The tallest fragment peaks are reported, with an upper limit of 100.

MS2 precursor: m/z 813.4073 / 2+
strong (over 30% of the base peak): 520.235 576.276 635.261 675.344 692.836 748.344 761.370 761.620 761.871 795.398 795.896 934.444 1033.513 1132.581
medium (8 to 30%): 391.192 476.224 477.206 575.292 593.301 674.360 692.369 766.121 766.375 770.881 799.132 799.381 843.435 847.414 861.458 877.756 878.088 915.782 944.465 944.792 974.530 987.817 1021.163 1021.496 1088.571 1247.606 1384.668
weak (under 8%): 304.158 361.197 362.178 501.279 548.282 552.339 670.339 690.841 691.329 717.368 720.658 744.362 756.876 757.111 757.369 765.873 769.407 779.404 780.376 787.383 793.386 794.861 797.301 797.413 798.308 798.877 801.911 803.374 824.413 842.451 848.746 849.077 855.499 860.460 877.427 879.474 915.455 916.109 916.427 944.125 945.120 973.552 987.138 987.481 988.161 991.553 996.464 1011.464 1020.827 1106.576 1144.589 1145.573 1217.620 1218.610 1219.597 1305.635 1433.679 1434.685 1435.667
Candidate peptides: {"QLHDVVSVLDESER": 0.99}
Mods: none
Precursor mass error: -3.5 ppm
Explained intensity: 56%
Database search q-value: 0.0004
Measured neutral mass: 1624.800 Da
Order taken from the database: Q1-L2, E13-R14
Peak annotations: 304.158 [y2] | 391.192 [y3] | 520.235 [y4] | 635.261 [y5] | 748.344 [y6] | 847.414 [y7] | 934.444 [y8] | 1033.513 [y9] | 1132.581 [y10] | 1247.606 [y11] | 1384.668 [y12] | 692.836 [y12++] | 593.301 [b5] | 692.369 [b6] | 779.404 [b7] | 991.553 [b9] | 1106.576 [b10] | 916.427 [y8-H2O] | 361.197 [b3-H2O] | 362.178 [b3-NH3] | 476.224 [b4-H2O] | 477.206 [b4-NH3] | 575.292 [b5-H2O] | 576.276 [b5-NH3] | 674.360 [b6-H2O] | 675.344 [b6-NH3] | 860.460 [b8-H2O] | 974.530 [b9-NH3] | 1088.571 [b10-H2O] | 1217.620 [b11-H2O] | 1305.635 [b12-NH3] | 1433.679 [b13-H2O] | 861.458 [b8-H2O isotope] | 1434.685 [b13-H2O isotope]

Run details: The protease used was trypsin. MS instrument: LTQ Orbitrap Velos | fragmentation: CID.